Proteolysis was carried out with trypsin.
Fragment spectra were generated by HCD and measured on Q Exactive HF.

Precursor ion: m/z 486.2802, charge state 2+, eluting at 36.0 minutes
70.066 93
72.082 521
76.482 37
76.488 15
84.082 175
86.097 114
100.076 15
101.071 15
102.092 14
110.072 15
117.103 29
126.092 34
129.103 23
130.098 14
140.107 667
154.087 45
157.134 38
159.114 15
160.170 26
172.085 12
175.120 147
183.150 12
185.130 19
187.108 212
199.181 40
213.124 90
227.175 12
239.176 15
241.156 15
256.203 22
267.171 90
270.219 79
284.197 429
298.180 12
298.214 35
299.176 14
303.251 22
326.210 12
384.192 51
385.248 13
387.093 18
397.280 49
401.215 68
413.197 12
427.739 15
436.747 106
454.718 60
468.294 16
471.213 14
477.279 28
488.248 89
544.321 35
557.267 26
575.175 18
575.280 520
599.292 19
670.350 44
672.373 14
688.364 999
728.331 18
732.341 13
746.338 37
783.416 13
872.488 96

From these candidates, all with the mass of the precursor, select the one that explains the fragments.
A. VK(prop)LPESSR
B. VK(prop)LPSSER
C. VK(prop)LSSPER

C

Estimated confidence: highly likely, 90%
Matched peaks: imm P = 70.066, imm V = 72.082, imm L/I = 86.097, y1 = 175.120, a2 = 256.203, b2-NH3 = 267.171, K(prop)L-CO internal = 270.219, b2 = 284.197, K(prop)L internal = 298.214, y3-NH3 = 384.192, K(prop)LS internal = 385.248, b3 = 397.280, y3 = 401.215, y7-H2O++ = 427.739, y7++ = 436.747, precursor-H2O++ = 477.279, y4 = 488.248, y5-H2O = 557.267, y5 = 575.280, y6-H2O = 670.350, y6 = 688.364, y7 = 872.488